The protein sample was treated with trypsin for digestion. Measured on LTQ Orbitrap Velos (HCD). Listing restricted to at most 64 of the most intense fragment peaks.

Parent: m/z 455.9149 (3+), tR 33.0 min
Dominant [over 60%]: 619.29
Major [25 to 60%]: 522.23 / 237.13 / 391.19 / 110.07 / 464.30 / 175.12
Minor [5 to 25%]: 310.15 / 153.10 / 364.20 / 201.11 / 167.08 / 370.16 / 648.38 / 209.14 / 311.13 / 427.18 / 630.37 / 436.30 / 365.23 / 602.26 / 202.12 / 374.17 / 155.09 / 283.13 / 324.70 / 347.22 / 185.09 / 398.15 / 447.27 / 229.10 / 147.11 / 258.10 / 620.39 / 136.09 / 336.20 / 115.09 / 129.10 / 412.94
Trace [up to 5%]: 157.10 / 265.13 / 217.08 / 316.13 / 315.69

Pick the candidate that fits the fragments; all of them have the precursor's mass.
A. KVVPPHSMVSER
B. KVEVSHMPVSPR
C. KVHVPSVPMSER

KVHVPSVPMSER, listed as C.

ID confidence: 99%
Marked peaks: 619.29 -> y5 | 522.23 -> y4 | 237.13 -> int. VH | 391.19 -> y3 | 110.07 -> imm(H) | 464.30 -> b4 | 175.12 -> y1 | 310.15 -> y5^2+ | 201.11 -> int. PM-CO | 167.08 -> int. PS-H2O | 648.38 -> b6 | 209.14 -> int. VH-CO | 630.37 -> b6-H2O | 436.30 -> a4 | 365.23 -> b3 | 602.26 -> y5-NH3 | 374.17 -> y3-NH3 | 324.70 -> b6^2+ | 347.22 -> b3-H2O | 185.09 -> int. PS | 447.27 -> b4-NH3 | 229.10 -> int. PM | 620.39 -> a6 | 336.20 -> int. VHV | 157.10 -> int. PS-CO | 217.08 -> int. SE